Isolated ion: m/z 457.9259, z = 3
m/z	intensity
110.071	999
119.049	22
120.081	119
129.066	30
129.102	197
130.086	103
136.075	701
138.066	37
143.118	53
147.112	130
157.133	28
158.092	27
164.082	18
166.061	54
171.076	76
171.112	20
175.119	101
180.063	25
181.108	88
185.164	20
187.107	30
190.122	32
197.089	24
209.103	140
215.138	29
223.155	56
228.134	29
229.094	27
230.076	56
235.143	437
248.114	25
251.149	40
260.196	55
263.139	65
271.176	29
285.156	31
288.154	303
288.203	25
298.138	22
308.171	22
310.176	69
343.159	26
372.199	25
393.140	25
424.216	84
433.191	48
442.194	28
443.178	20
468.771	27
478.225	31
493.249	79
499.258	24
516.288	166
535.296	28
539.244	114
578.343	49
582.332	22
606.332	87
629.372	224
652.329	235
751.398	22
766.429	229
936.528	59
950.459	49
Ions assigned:
y1 +R	175.12
y2 +I	288.20
y4 +NN	516.29
y5 +I	629.37
y6 +H	766.43
y8 +GL	936.53
y8^2	468.77
y11^2 +GGI	582.33
b2 +HA	209.10
b6	493.25
b7 +L	606.33
b8^2 +H	372.20
y1-NH3	158.09
y2-NH3	271.18
y4-NH3	499.26
b3-H2O	248.11
a2	181.11
a7	578.34
int. GGI	228.13
int. GGIG	285.16
int. GLH	308.17
immonium H	110.07
Proposed sequence: HAGGIGLHINNIR
Certainty: very strong
Elemental formula: C59H98N22O16
Monoisotopic mass: 1370.7531 Da
Error: +2.0 ppm
Matched intensity: 41%
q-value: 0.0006
Neutral mass: 1370.756 Da

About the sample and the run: Species of origin: Saccharomycopsis capsularis. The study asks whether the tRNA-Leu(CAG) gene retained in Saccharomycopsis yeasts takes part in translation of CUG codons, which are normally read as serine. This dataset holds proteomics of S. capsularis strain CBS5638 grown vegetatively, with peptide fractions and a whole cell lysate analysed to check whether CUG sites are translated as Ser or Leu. Conditions of this sample: strain: CBS5638; material: cells; time: 3 days (vegetative growth); medium: YPD agar. Digestion protease: trypsin. Which instrument? Q Exactive. These are deconvoluted peaks, so an ion of higher charge, the precursor included, can appear at its 1+ m/z.